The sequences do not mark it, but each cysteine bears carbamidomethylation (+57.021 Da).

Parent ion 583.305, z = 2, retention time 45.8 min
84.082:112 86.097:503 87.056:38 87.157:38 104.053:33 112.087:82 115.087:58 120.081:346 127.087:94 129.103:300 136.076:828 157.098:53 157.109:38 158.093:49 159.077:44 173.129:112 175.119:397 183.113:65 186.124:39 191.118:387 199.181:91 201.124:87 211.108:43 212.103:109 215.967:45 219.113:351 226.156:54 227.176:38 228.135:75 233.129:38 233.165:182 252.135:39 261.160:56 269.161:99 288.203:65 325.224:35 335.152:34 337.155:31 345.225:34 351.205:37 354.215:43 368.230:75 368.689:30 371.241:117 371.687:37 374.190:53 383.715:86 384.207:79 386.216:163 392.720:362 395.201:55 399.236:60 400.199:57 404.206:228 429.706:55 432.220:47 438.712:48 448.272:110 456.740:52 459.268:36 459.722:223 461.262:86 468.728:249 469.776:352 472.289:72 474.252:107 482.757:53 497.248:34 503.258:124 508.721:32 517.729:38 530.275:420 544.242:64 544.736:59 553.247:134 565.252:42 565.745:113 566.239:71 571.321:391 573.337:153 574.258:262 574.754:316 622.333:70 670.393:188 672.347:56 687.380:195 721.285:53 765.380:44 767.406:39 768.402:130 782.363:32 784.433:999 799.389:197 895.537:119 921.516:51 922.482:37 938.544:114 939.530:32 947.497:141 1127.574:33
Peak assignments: 175.119 (y1); 371.241 (y3); 472.289 (y4); 573.337 (y5); 687.380 (y6); 784.433 (y7); 392.720 (y7(2+)); 947.497 (y8); 474.252 (y8(2+)); 219.113 (b2); 157.109 (y1-H2O); 158.093 (y1-NH3); 354.215 (y3-NH3); 767.406 (y7-NH3); 383.715 (y7-H2O(2+)); 384.207 (y7-NH3(2+)); 191.118 (a2); 87.056 (immonium N); 112.087 (immonium R-NH3); 120.081 (immonium F); 136.076 (immonium Y)
Likeliest peptide: AFYPNTTPVR, almost certain
Explained intensity: 38% | Bonds covered: 7 of 9 | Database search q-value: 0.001 | Measured neutral mass: 1164.595 Da | Stretches of unproven order: A1-F2, P8-V9

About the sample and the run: The biological source of the sample is Methanococcus maripaludis. Proteolysis: trypsin. Instrument: Q Exactive, HCD.